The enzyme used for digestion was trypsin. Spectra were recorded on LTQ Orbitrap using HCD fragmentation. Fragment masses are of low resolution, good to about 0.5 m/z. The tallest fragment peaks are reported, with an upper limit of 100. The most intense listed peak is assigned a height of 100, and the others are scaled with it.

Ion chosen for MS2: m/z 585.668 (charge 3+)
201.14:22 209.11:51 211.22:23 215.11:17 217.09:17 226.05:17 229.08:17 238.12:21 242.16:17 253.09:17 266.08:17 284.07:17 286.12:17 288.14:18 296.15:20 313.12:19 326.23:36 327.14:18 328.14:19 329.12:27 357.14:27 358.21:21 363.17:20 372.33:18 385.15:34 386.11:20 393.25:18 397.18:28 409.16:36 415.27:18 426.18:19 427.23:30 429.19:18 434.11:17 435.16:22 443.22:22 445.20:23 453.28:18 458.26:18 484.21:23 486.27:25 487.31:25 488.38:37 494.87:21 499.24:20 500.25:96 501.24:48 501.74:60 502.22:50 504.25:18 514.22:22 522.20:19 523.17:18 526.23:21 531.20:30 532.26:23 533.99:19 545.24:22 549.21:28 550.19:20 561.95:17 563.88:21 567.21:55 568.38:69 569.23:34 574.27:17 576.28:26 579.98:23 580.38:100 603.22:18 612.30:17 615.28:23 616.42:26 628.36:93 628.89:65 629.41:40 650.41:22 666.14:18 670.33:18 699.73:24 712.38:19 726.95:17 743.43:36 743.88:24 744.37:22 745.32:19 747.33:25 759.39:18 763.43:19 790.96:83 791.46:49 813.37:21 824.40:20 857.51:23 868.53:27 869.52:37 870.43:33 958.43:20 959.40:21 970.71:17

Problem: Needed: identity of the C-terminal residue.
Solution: It is arginine (R).

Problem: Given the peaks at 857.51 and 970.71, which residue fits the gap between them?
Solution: With a residue mass of 113.08, leucine or isoleucine (L/I) matches the gap of 113.20.

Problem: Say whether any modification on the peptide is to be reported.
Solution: None to report.

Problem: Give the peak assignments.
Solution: 487.31 y_4, 616.42 y_5 +E, 857.51 y_7 +LQ, 429.19 y_7²⁺, 970.71 y_8 +L, 563.88 y_9²⁺ +R, 628.36 y_10²⁺ +E, 743.43 y_12²⁺ +DD, 385.15 b_3 +IRD, 500.25 b_4 +D, 670.33 b_11²⁺, 726.95 b_12²⁺ +L, 790.96 b_13²⁺ +K, 242.16 a_2

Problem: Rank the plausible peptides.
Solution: IRDDERLLQEALKR (99%)

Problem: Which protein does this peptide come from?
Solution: Surfeit locus protein 6 (SURF6, O75683), residues 282 to 295.

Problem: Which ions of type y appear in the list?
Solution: y4, y5, y7, y8, y9, y10 and y12.

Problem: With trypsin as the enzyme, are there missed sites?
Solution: 3, C-terminal to R2, R6 and K13.